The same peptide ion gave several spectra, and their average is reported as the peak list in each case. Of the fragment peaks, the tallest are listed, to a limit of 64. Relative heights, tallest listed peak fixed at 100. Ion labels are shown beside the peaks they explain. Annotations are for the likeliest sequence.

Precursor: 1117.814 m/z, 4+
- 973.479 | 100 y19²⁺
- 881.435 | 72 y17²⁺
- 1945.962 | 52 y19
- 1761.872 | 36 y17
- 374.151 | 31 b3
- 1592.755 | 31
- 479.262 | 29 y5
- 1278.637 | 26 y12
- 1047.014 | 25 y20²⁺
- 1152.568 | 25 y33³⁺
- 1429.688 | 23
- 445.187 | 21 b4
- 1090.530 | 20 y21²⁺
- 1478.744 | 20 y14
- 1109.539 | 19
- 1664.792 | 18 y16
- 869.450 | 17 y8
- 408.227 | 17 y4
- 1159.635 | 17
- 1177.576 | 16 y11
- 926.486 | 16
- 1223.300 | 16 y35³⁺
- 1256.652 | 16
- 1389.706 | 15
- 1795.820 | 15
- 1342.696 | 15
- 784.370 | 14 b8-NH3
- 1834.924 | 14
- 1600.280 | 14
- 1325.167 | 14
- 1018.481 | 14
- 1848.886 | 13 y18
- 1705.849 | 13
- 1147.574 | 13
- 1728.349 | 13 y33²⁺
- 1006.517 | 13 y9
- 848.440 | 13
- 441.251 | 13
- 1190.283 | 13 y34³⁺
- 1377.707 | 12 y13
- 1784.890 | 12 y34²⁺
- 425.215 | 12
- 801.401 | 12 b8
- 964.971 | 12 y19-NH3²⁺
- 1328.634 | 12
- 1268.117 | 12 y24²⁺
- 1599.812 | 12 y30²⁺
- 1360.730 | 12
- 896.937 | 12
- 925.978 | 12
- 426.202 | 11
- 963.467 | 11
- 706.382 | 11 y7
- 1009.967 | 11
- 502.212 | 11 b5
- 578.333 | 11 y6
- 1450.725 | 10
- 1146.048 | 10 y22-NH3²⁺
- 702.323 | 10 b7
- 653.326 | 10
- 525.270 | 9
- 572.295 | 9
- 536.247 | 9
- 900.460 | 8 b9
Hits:
#1 MQNAGSLVVLGSINADHILNLQSFPSPGETVTGNHYQVAFGGK	0.99
Mods: none
Formula: C197H307N55O62S
Matched intensity: 64%
Bonds covered: 25 of 42
Order taken from the database: M1-N3, S6-L7, G11-I13, N14-L19, N20-Q22, G28-E29, G33-N34, F40-K43

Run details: The biological source of the sample is Escherichia coli. MS2 fragmentation method: HCD.